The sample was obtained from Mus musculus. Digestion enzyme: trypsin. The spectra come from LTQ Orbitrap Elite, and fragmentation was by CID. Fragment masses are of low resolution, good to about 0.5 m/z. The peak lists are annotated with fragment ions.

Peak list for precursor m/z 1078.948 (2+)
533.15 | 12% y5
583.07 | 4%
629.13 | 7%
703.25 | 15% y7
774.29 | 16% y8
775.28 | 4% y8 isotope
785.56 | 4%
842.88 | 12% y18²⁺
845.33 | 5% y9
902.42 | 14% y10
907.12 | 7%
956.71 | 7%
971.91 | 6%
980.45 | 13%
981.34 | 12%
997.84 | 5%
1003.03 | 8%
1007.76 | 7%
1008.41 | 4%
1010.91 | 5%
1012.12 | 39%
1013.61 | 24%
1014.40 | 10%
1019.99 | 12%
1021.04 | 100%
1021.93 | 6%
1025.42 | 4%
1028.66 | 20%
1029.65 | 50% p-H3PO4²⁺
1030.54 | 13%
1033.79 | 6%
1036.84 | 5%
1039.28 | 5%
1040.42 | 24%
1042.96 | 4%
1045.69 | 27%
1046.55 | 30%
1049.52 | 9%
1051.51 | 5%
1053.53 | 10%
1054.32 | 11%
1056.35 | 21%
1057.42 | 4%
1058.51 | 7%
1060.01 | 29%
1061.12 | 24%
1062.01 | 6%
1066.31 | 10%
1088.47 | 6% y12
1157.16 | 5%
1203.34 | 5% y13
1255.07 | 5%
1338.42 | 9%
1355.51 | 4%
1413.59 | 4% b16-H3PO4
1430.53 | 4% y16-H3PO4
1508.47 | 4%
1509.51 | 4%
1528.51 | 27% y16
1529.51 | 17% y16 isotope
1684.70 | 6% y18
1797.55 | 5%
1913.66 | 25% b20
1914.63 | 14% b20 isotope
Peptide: EDVEGVGTS(+79.97)DGEGAAGLSSDPK, 0.65; alternatively EDVEGVGT(+79.97)SDGEGAAGLSSDPK, 0.30
Positional isomers that this scan does not fully resolve.
Organism: Mus musculus; Neutral mass: 2155.881 Da